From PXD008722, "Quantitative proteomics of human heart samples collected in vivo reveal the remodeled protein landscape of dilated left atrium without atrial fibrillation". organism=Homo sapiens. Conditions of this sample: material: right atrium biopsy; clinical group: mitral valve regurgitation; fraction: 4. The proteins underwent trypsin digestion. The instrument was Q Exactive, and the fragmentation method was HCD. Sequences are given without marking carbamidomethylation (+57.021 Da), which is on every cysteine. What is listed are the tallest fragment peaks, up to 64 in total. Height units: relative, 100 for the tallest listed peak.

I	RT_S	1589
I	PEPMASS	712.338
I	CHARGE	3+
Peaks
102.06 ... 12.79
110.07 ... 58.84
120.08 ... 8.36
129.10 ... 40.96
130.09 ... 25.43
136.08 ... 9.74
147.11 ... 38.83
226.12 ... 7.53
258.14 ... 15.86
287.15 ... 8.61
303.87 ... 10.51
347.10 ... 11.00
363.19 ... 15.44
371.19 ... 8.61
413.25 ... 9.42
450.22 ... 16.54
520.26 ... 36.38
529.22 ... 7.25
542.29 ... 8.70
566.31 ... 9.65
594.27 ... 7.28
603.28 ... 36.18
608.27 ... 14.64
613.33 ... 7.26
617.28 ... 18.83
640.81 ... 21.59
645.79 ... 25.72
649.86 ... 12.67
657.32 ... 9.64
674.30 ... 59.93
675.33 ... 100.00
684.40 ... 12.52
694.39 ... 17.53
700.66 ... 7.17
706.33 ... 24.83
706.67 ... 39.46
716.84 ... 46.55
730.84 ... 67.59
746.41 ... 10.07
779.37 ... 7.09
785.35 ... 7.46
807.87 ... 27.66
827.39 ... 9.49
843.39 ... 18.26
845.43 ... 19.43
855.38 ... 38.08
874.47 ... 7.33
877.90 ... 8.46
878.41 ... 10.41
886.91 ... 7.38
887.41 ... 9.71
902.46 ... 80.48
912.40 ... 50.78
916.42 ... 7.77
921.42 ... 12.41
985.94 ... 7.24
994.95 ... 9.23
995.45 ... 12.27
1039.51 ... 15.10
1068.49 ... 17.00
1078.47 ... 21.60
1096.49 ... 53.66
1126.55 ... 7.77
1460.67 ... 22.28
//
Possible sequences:
#1 FRYVCEGPSHGGLPGASSEK: firm
Modified residues: only the fixed ones; Backbone bonds with an ion: 15 of 19; Species: Homo sapiens; Residues the ladder does not order: F1-R2, Y3-V4, C5-E6, S18-E19
Marked peaks: 102.06: immonium E, 110.07: immonium H, 120.08: immonium F, 129.10: y1-18, 130.09: y1-17, 136.08: immonium Y, 147.11: y1, 226.12: int PGA, 258.14: y2-18, 287.15: b2-17, 347.10: int CEG, 363.19: y3, 450.22: y4, 520.26: y11^2+, 529.22: int PGASSE, 566.31: b4, 608.27: b10-18^2+, 617.28: b10^2+, 640.81: y14^2+, 645.79: b11^2+, 657.32: y7-18, 674.30: b12^2+, 675.33: y7, 706.33: precursor-18^3+, 706.67: precursor-17^3+, 730.84: b13^2+, 779.37: b14^2+, 785.35: y16^2+, 807.87: b15^2+, 827.39: a6, 843.39: b16^2+, 845.43: y9, 855.38: b6, 877.90: b17-18^2+, 878.41: b17-18^2+ isotope, 886.91: b17^2+, 887.41: b17^2+ isotope, 902.46: y10, 912.40: b7, 916.42: y18^2+, 921.42: b18-18^2+, 985.94: b19-18^2+, 994.95: b19^2+, 995.45: b19^2+ isotope, 1039.51: y11, 1068.49: a9, 1078.47: b9-18, 1096.49: b9, 1126.55: y12, 1460.67: b13